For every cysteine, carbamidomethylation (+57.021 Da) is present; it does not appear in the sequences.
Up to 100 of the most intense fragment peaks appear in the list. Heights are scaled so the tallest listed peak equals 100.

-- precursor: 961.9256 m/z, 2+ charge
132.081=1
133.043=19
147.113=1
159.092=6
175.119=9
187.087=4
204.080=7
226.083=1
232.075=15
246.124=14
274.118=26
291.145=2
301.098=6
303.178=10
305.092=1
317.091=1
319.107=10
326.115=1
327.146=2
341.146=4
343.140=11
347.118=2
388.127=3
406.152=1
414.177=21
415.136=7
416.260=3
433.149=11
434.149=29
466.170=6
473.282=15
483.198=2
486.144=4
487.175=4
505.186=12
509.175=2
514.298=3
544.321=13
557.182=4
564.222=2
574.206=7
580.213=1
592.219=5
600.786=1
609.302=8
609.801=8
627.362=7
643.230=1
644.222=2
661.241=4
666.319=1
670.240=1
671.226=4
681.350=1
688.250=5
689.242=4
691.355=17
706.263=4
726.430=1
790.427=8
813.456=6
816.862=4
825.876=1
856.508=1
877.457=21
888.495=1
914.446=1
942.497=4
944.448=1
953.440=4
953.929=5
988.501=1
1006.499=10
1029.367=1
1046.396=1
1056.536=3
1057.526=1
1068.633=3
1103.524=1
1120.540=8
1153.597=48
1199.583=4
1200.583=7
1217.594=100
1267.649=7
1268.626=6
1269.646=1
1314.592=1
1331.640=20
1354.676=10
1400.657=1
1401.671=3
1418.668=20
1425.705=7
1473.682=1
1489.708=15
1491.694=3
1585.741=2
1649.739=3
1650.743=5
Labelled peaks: 175.119 y(1), 303.178 y(2), 416.260 y(3), 473.282 y(4), 544.321 y(5), 691.355 y(6), 790.427 y(7), 877.457 y(8), 1006.499 y(9), 1120.540 y(10), 1217.594 y(11), 609.302 y(11)^2, 1331.640 y(12), 666.319 y(12)^2, 1418.668 y(13), 1489.708 y(14), 1649.739 y(15), 274.118 b(2), 434.149 b(3), 505.186 b(4), 592.219 b(5), 706.263 b(6), 1046.396 b(9), 627.362 y(6)-CH4SO, 726.430 y(7)-CH4SO, 813.456 y(8)-CH4SO, 942.497 y(9)-CH4SO, 1103.524 y(10)-NH3, 1153.597 y(11)-CH4SO, 1199.583 y(11)-H2O, 600.786 y(11)-NH3^2, 1354.676 y(13)-CH4SO, 1400.657 y(13)-H2O, 1425.705 y(14)-CH4SO, 1585.741 y(15)-CH4SO, 816.862 y(15)-NH3^2, 487.175 b(4)-H2O, 574.206 b(5)-H2O, 688.250 b(6)-H2O, 1029.367 b(9)-NH3, 246.124 a(2), 406.152 a(3), 564.222 a(5), 204.080 int(CA-CO), 232.075 int(CA), 301.098 int(CAS-H2O), 319.107 int(CAS), 341.146 int(PNE), 347.118 int(WC), 433.149 int(CASN), 133.043 immonium C(cam), 159.092 immonium W, 609.801 y(11)^2 13C, 1650.743 y(15) 13C
Peptide call: SWCASNPNESVM(+15.99)AGLQR 0.99
Mass error: -2.3 ppm; Cleavages seen: 15 of 16; Protein match: HdeA/HdeB family protein (EHO51_11260, A0A3G8M5X2); Location: 77-93; Neutral mass: 1921.837 Da

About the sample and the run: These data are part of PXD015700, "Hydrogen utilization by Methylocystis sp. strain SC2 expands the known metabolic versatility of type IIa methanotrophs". The sample was obtained from Methylocystis hydrogenophila. Sample conditions: strain: SC2; material: cells. The protease used was trypsin. Instrument: Q Exactive.